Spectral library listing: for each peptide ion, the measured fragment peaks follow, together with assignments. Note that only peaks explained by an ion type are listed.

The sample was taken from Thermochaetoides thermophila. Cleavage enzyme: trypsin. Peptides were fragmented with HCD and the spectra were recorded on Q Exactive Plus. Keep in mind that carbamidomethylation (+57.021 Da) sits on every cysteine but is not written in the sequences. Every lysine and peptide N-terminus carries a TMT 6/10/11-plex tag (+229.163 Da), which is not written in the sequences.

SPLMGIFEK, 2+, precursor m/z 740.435
[230.170]=100 "tag ion"
[289.206]=26 "a1"
[317.201]=65 "b1"
[376.274]=39 "y1"
[505.317]=15 "y2"
[527.338]=18 "b3"
[652.384]=28 "y3"
[658.378]=7 "b4"
[715.399]=10 "b5"
[765.469]=8 "y4"
[822.491]=18 "y5"
Assignment confidence: 99%

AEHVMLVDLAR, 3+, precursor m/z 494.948
[104.053]=3 "immonium M"
[110.071]=24 "immonium H"
[175.119]=13 "y1"
[203.121]=4 "internal VM-CO"
[217.136]=5 "internal ML-CO"
[229.129]=4 "y2-NH3"
[230.170]=5 "tag ion"
[231.115]=3 "internal VM"
[245.131]=4 "internal ML"
[284.157]=60 "b3^2"
[301.207]=4 "b1"
[328.186]=6 "internal LVD"
[333.691]=34 "b4^2"
[359.239]=28 "y3"
[399.211]=11 "b5^2"
[402.254]=6 "a2"
[430.249]=56 "b2"
[457.238]=3 "y4-NH3"
[459.226]=3 "internal MLVD"
[474.266]=18 "y4"
[539.313]=16 "a3"
[567.307]=100 "b3"
[573.334]=36 "y5"
[666.376]=11 "b4"
[686.418]=49 "y6"
[797.415]=3 "b5"
[817.459]=62 "y7"
[916.527]=8 "y8"
Assignment confidence: 99%

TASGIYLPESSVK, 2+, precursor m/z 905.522
[230.170]=30 "tag ion"
[303.222]=5 "a1"
[331.217]=14 "b1"
[374.258]=4 "a2"
[376.275]=30 "y1"
[402.254]=12 "b2"
[475.343]=8 "y2"
[489.286]=10 "b3"
[546.307]=20 "b4"
[562.375]=8 "y3"
[631.396]=16 "y4-H2O"
[649.407]=17 "y4"
[659.391]=37 "b5"
[794.459]=8 "a6"
[822.455]=60 "b6"
[875.502]=100 "y6"
[896.515]=16 "precursor-H2O^2"
[907.547]=6 "a7"
[935.538]=58 "b7"
[988.585]=20 "y7"
[1151.648]=22 "y8"
[1161.629]=8 "b9"
[1321.750]=7 "y10"
[1335.699]=4 "b11"
[1408.786]=8 "y11"
[1479.824]=6 "y12"
Assignment confidence: 99%

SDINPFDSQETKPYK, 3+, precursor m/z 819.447
[120.080]=14 "immonium F"
[230.170]=97 "tag ion"
[376.275]=51 "y1"
[432.228]=64 "b2"
[539.336]=17 "y2"
[545.312]=24 "b3"
[547.850]=25 "y5^2"
[612.372]=15 "y6^2"
[636.390]=100 "y3"
[659.355]=71 "b4"
[719.917]=88 "y8^2"
[813.446]=37 "precursor-H2O^3"
[899.491]=48 "y11^2"
[910.973]=42 "b12^2"
[956.510]=31 "y12^2"
[1013.058]=31 "y13^2"
[1018.497]=62 "b7"
Assignment confidence: 99%